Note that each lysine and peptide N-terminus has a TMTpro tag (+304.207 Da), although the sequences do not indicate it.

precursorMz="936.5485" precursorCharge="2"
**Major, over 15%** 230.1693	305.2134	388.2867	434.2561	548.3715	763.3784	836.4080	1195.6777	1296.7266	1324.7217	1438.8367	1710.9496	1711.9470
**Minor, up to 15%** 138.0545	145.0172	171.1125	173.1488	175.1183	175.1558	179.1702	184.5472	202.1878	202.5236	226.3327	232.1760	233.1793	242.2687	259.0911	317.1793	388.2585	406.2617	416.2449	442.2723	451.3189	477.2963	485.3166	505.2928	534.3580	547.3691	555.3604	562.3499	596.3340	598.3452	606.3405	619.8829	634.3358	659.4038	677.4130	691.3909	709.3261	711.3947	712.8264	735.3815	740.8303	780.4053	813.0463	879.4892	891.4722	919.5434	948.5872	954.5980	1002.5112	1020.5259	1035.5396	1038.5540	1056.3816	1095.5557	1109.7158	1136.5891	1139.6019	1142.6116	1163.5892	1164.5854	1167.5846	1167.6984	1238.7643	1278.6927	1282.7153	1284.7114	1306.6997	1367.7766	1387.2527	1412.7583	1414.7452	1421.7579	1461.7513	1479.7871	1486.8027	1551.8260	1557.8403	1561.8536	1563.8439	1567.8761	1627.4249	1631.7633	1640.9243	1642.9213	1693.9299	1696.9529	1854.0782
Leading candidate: EAEEKEPK
Confidence: 0.99
Mods: only the fixed ones; Molecular formula: C64[13C]21H141N13[15N]6O26; Mass error: +0.1 ppm; Bonds covered: 7 of 7; Source protein: Golgi apparatus protein 1 (Glg1, Q61543); Protein positions: 273-280; Taxon: Mus musculus; Observed mass: 1871.082 Da
Identified fragments: 259.0911 internal-EE | 305.2134 cleaved tag | 406.2617 a1 | 434.2561 b1 | 451.3189 y1 | 477.2963 a2 | 505.2928 b2 | 534.3580 internal-EK-CO | 548.3715 y2 | 555.3604 y4^2+ | 562.3499 internal-EK | 598.3452 b5^2+ | 606.3405 a3 | 619.8829 y5^2+ | 634.3358 b3 | 659.4038 y3-H2O | 677.4130 y3 | 691.3909 internal-EEK | 711.3947 b7^2+ | 735.3815 a4 | 763.3784 b4 | 1109.7158 y4 | 1195.6777 b5 | 1238.7643 y5 | 1296.7266 a6 | 1306.6997 b6-H2O | 1324.7217 b6 | 1438.8367 y7

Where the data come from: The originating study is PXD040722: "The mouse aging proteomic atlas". Sample: Mus musculus. Protease for the digest: trypsin. Data acquired on Orbitrap Fusion Lumos.